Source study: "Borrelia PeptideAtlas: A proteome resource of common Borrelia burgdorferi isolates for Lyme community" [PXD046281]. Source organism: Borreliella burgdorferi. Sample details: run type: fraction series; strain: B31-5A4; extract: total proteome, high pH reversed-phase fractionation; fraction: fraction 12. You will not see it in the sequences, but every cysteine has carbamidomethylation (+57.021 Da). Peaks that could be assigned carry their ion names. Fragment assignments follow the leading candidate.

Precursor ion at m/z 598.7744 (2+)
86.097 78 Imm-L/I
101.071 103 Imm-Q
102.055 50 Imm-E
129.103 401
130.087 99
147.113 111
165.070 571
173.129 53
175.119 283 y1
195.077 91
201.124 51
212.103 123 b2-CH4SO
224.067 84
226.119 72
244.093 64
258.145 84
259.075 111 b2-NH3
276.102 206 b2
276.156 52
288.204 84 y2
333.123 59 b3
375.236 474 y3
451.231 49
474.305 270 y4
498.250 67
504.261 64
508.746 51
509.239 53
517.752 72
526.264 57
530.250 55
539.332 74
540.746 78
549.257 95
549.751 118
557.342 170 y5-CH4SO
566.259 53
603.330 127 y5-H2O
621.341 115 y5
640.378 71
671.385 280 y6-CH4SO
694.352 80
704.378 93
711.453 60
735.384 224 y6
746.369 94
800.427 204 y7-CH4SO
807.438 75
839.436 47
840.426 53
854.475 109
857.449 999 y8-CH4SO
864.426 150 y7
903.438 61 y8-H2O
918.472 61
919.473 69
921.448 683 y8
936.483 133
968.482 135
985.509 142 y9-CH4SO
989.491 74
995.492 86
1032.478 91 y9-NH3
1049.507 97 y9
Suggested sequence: M(ox)QGENM(ox)VSIR
Estimated confidence: near certain, 99%
Calculated monoisotopic mass: 1195.5325 Da
Explained intensity: 57%
Bonds covered: 9 of 9
Observed mass: 1195.534 Da